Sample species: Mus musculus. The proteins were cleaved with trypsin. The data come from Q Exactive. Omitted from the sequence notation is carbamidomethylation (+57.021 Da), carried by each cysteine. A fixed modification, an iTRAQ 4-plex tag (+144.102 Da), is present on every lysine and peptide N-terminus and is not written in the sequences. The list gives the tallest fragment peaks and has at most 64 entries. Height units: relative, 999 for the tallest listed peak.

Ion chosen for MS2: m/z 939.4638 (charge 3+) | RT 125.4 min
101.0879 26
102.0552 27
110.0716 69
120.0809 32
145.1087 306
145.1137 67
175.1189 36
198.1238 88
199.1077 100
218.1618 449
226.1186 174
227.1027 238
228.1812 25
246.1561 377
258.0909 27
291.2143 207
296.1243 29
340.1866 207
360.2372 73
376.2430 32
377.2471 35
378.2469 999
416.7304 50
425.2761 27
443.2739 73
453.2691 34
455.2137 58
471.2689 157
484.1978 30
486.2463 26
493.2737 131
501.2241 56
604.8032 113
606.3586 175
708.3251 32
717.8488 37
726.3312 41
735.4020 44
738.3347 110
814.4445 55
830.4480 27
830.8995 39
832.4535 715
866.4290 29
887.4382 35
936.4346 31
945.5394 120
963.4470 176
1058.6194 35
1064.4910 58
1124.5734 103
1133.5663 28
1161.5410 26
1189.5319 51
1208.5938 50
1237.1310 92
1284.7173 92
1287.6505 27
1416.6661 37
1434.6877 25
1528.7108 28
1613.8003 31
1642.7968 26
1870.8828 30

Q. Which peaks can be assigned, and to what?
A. 291.2143 = y1; 378.2469 = y2; 493.2737 = y3; 606.3586 = y4; 735.4020 = y5; 832.4535 = y6; 416.7304 = y6^2+; 945.5394 = y7; 1058.6194 = y8; 1284.7173 = y10; 246.1561 = b1; 471.2689 = b3; 486.2463 = b7^2+; 936.4346 = b15^2+; 360.2372 = y2-H2O; 814.4445 = y6-H2O; 1124.5734 = y19-H3PO4^2+; 1237.1310 = y21-H3PO4^2+; 1208.5938 = b10-H3PO4; 604.8032 = b10-H3PO4^2+; 1434.6877 = b12-H3PO4; 717.8488 = b12-H3PO4^2+; 830.8995 = b14-H3PO4^2+; 887.4382 = b15-H3PO4^2+; 218.1618 = a1; 443.2739 = a3; 198.1238 = int(PQ-CO); 199.1077 = int(PE-CO); 226.1186 = int(PQ); 227.1027 = int(PE); 258.0909 = int(PC); 340.1866 = int(PEL); 453.2691 = int(PELL); 455.2137 = int(PELD); 501.2241 = int(PCSR); 726.3312 = int(PQPCSR); 102.0552 = Imm-E; 145.1087 = cleaved tag

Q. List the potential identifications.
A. TPQPCSRPAS(ph)PEPELLPELDSK
Confidence: probable

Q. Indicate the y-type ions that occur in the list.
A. y1, y2, y3, y4, y5, y6, y7, y8 and y10.

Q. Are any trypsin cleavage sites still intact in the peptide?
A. No.

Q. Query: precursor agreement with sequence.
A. Calc. m/z 939.4642, error -0.4 ppm.